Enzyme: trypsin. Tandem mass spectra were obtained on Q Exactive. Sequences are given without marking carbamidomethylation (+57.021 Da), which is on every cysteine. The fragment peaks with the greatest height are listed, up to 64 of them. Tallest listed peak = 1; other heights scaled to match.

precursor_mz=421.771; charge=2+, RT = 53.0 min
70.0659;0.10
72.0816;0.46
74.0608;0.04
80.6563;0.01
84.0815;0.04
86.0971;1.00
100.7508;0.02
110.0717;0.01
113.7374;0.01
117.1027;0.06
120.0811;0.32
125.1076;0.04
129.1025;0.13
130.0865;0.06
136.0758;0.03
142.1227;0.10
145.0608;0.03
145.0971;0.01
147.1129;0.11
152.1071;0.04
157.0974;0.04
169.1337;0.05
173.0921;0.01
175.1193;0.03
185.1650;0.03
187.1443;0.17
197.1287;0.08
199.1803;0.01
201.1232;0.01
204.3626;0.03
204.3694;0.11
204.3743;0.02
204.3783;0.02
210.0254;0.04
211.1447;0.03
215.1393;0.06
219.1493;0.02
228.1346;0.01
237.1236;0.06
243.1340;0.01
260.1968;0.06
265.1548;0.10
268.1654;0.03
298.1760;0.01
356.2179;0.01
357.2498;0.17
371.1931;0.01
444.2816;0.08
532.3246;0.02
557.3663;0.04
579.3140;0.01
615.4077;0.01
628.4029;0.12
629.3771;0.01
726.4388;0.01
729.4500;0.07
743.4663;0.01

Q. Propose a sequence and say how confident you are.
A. LTALSPLK
Posterior probability: 0.99
Other possibilities: none found

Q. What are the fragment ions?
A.
ion	m/z
immonium P	70.0659
immonium T	74.0608
immonium K-NH3	84.0815
immonium L/I	86.0971
y1-H2O	129.1025
y1-NH3	130.0865
internal TA-CO	145.0971
y1	147.1129
internal TA	173.0921
a2	187.1443
b2-H2O	197.1287
internal LS	201.1232
internal PL	211.1447
b2	215.1393
y2	260.1968
b3-H2O	268.1654
internal LSP	298.1760
y3	357.2498
y4	444.2816
y5	557.3663
y6	628.4029
y7	729.4500

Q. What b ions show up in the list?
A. b2.

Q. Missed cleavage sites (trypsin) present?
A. The peptide contains none.

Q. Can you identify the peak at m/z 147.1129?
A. The signal at m/z 147.1129 corresponds to y1, namely the last residue (K), charge 1+.

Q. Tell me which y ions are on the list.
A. y1, y2, y3, y4, y5, y6 and y7.